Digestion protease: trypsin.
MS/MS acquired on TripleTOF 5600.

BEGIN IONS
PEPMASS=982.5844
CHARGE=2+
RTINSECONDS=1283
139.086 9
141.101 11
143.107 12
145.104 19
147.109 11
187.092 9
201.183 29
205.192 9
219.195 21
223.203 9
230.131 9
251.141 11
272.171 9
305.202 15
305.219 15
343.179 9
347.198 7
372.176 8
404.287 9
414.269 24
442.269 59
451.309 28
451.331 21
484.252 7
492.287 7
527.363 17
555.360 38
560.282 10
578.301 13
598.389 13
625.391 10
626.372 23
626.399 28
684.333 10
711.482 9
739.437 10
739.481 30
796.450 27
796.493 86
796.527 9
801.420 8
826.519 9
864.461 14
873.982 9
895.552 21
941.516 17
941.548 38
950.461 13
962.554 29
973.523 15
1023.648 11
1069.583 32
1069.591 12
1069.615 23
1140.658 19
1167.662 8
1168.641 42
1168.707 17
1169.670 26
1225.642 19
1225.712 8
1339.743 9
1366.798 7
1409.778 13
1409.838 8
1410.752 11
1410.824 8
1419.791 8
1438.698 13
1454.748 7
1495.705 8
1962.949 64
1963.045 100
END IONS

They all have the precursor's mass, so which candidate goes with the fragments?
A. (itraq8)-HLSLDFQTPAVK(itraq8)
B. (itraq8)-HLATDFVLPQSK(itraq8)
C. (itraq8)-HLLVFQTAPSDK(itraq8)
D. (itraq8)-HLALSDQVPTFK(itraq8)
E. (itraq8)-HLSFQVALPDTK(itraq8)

D

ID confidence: 0.99
Peak labels:
414.269 a1
442.269 b1
527.363 a2
555.360 b2
598.389 y2
626.399 b3
711.482 a4
739.481 b4
796.493 y4
826.519 b5
895.552 y5
941.548 b6
1069.591 b7
1168.641 b8
1409.778 y10